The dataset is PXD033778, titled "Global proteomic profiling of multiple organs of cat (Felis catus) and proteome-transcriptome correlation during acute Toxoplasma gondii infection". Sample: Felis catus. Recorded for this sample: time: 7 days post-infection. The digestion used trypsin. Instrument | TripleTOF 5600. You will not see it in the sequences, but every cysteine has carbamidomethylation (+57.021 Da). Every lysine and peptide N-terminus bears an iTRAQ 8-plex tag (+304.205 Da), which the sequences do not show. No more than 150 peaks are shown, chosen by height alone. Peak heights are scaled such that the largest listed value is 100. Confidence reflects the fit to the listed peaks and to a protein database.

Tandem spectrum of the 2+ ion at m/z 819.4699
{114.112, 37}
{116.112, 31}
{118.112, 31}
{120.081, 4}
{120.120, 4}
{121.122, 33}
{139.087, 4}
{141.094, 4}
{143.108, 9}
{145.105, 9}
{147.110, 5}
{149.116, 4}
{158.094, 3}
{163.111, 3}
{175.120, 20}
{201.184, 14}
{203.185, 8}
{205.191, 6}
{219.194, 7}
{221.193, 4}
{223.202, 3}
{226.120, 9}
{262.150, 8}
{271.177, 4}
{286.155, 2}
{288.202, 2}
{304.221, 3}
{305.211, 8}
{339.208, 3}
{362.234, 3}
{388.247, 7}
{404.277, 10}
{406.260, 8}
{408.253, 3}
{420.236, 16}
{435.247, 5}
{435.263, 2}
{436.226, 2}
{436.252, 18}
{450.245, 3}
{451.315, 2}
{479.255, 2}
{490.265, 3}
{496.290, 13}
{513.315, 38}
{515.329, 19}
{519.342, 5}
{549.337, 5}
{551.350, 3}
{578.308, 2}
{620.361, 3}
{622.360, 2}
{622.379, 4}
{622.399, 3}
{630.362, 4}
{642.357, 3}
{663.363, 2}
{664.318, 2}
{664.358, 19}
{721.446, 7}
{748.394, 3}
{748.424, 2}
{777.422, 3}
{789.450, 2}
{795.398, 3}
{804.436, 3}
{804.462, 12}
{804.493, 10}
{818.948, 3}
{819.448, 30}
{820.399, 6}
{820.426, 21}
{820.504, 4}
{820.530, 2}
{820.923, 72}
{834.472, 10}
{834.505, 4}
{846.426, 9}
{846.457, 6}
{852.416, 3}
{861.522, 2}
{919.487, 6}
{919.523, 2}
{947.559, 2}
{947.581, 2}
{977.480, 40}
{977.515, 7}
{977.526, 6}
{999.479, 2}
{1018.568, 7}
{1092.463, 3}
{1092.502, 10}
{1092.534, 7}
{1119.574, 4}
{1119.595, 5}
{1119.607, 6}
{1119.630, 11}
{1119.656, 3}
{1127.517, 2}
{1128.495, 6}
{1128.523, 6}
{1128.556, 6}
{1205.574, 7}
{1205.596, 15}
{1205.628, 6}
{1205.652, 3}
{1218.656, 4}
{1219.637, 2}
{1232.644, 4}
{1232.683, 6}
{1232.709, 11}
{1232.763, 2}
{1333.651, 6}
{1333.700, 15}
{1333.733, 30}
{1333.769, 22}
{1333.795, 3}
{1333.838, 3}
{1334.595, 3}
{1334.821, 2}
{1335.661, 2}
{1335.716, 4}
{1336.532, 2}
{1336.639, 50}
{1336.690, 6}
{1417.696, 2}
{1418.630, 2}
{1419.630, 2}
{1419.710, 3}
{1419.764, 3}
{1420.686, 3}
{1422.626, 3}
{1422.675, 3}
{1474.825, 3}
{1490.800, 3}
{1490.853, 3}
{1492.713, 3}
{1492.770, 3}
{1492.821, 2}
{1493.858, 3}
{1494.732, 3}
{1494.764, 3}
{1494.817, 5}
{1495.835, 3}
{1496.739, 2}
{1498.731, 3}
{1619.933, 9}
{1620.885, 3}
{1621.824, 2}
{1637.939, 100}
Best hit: TLTVDLIQFQR
Chance of being right: 0.90
Mods: only the fixed ones | Chemical formula: C67[13C]7H124N19[15N]O21 | Monoisotopic mass: 1636.9455 Da | Precursor error: -12.4 ppm | Bonds covered: 9 of 10 | Species: Felis catus | Observed mass: 1636.925 Da | Residues whose order the peaks leave open: F9-Q10
Annotation:
tag reporter 114.112
tag reporter 116.112
tag reporter 118.112
tag reporter 120.120
tag reporter 121.122
y_1-NH3 158.094
y_1 175.120
y_2-NH3 286.155
cleaved tag 305.211
b_1 406.260
y_3 450.245
b_2 519.342
y_4 578.308
y_6 804.462
b_5 834.472
y_7 919.487
b_6 947.559
y_8 1018.568
y_9 1119.607
y_10 1232.709
p 1637.939